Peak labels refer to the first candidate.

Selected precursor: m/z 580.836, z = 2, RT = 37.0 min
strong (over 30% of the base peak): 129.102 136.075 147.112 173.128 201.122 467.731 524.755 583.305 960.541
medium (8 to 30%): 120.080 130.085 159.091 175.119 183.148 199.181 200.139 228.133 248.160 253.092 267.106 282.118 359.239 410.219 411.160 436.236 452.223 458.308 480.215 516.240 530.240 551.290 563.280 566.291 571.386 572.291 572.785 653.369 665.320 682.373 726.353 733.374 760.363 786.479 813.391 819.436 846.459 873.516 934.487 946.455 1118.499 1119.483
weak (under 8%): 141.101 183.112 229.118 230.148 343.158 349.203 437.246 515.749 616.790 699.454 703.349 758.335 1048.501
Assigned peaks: y(1) at 175.12; y(3) at 359.24; y(4) at 458.31; y(5) at 571.39; y(6) at 699.45; y(7) at 786.48; y(8) at 873.52; y(9) at 960.54; b(2) at 201.12; b(7) at 703.35; b(2)-H2O at 183.11; a(2) at 173.13
First choice: SLSSSQLVALR
Estimated probability: 99%
Next best: n/a
Mods: none
Share of listed intensity explained: 29%
Bonds covered: 8 of 10
Protein match: F-box domain-containing protein (fbxb-41, O17229)
Neutral mass: 1159.657 Da
Stretches of unproven order: S1-L2, A9-L10

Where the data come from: The sample material stems from Caenorhabditis elegans. Conditions of this sample: material: embryos; treatment: heat stress (26 °C); extract: GFP-Trap immunoprecipitation. Proteolysis: trypsin. Fragmentation: HCD; instrument: Orbitrap Exploris 480.